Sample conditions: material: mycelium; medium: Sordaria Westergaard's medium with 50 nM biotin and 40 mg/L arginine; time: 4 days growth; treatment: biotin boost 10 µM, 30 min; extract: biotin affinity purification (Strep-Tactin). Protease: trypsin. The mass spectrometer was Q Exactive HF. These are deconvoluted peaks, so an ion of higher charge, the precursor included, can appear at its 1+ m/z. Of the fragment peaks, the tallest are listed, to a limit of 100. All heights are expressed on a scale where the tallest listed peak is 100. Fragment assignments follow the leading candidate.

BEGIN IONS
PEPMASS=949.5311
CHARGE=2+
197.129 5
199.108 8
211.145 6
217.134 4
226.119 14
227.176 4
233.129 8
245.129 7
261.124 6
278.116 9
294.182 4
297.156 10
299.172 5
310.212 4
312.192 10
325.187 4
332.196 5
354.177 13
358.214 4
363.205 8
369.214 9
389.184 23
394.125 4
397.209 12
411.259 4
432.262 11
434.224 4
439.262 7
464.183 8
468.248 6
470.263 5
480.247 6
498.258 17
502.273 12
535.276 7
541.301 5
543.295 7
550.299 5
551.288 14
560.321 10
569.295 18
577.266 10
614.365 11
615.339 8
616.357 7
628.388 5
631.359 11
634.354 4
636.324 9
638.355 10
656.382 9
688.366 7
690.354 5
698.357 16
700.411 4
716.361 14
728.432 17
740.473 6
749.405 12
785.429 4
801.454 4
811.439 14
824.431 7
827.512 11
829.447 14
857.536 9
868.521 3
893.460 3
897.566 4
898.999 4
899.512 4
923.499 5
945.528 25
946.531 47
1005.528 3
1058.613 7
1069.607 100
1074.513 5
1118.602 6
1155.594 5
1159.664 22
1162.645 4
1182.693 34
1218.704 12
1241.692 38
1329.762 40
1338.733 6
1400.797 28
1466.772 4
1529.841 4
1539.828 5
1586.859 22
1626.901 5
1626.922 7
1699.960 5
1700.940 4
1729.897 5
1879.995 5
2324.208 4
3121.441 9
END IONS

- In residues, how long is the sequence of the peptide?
  Peptide length = 18 residues.

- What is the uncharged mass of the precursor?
  The value is 1897.048 Da, the product of (m/z − 1.00728) and 2.

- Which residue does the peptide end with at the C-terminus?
  Lysine, K.

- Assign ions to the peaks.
  y3 432.262, y5 560.321, y6 631.359, y10 1069.607, y11 1182.693, y12 1329.762, y13 1400.797, y14 1529.841, y15 1586.859, y16 1699.960, y17^2+ 898.999, b2 199.108, b3 312.192, b4 369.214, b5 498.258, b6 569.295, b7 716.361, b8 829.447, b13 1338.733, y5-17 543.295, y12-18^2+ 656.382, b3-18 294.182, b5-18 480.247, b6-18 551.288, b7-18 698.357, b8-18 811.439, a5 470.263, a6 541.301, a7 688.366, a8 801.454, internal PL 211.145, internal LL 227.176, internal AFL 332.196, internal FLP 358.214, internal PLGE 397.209, internal PLGEA 468.248

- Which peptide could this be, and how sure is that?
  TPLGEAFLPDLLAGAWVK (0.99)

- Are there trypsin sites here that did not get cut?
  Zero.